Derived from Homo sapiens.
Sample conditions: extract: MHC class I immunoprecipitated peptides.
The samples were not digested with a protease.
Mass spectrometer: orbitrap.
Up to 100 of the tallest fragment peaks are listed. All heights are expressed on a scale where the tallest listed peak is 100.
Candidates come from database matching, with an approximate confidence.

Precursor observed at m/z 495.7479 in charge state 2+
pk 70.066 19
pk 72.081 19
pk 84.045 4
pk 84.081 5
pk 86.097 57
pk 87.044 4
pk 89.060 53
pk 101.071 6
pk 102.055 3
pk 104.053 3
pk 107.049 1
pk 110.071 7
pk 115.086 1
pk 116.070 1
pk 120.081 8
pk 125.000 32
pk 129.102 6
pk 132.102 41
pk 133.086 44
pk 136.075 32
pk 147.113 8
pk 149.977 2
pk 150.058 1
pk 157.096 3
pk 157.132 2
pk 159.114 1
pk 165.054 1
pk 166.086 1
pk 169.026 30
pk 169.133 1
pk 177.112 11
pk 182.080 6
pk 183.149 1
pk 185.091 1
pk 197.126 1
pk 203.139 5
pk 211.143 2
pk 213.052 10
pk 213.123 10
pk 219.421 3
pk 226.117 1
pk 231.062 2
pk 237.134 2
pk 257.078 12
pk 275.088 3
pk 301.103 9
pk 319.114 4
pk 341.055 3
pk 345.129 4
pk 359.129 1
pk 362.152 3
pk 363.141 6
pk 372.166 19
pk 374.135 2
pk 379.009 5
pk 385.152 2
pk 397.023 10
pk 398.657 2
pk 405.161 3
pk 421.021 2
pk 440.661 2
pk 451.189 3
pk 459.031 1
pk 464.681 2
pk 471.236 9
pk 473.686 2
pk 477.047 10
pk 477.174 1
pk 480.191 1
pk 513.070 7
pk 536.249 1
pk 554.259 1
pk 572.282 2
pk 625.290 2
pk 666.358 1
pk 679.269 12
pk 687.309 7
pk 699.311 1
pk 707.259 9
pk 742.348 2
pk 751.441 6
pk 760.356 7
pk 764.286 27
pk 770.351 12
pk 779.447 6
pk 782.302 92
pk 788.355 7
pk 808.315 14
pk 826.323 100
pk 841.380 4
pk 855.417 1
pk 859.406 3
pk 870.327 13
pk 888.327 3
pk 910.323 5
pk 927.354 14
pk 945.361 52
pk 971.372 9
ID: AYHVTDTAL
Match probability: 99%
Alternative assignments: n/a
Modified residues: none
Formula: C44H67N11O15
Monoisotopic mass: 989.4818 Da
Organism: Homo sapiens
Residues whose order the peaks leave open: A1-H3
Fragment assignments: 72.08 = V immonium; 86.10 = L/I immonium; 110.07 = H immonium; 132.10 = y1; 136.08 = Y immonium; 203.14 = y2; 372.17 = b3; 471.24 = b4; 572.28 = b5; 687.31 = b6; 770.35 = b7-H2O; 788.36 = b7; 841.38 = b8-H2O